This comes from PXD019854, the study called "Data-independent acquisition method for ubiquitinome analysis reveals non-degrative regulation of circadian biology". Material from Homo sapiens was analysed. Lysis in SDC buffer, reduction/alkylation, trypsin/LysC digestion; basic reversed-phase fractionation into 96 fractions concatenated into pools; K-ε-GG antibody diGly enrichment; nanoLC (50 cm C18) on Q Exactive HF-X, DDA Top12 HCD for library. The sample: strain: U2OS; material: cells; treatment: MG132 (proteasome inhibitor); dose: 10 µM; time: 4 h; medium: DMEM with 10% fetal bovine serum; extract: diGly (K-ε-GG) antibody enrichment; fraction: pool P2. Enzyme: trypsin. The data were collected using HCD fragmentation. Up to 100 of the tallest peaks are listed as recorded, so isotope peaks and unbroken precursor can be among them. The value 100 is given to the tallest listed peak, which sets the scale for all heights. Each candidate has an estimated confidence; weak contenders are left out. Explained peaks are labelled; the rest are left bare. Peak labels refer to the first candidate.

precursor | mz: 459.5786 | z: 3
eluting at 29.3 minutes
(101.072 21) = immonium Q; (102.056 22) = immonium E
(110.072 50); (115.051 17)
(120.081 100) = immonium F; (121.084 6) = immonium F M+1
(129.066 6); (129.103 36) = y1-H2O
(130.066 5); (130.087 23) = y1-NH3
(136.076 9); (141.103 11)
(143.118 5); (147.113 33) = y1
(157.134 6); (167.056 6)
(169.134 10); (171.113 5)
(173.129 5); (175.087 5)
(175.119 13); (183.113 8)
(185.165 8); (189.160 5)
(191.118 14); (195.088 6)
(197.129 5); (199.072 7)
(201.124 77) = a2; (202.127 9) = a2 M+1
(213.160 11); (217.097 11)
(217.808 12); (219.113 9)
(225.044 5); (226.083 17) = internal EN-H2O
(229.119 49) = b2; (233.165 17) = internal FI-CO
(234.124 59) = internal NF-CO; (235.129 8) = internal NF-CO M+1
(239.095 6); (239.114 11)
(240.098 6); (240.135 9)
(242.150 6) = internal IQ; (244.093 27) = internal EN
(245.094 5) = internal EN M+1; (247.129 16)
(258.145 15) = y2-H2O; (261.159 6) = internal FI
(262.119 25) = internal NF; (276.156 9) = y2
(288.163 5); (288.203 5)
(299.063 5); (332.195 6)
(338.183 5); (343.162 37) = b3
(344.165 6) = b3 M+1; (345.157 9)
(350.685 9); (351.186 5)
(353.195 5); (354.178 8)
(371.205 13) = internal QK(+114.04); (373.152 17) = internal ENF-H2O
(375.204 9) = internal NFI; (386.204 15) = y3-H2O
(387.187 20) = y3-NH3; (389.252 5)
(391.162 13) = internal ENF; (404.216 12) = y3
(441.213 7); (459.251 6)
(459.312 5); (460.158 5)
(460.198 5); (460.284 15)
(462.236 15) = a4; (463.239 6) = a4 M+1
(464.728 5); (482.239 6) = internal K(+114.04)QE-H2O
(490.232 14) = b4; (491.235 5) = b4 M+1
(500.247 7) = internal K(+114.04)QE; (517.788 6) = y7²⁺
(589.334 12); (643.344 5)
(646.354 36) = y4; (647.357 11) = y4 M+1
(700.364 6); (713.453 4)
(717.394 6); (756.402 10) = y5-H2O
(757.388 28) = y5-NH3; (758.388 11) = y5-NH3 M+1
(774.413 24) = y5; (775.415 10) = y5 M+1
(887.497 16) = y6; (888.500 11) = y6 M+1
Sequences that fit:
* VENFIQK(+114.04)QEK: 99%
Calculated monoisotopic mass: 1375.7096 Da
Cleavages seen: 8 of 9
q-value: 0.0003
Source protein: Phosphatidylinositol transfer protein beta isoform (PITPNB, P48739)
Neutral mass: 1375.714 Da
Residues the ladder does not order: V1-E2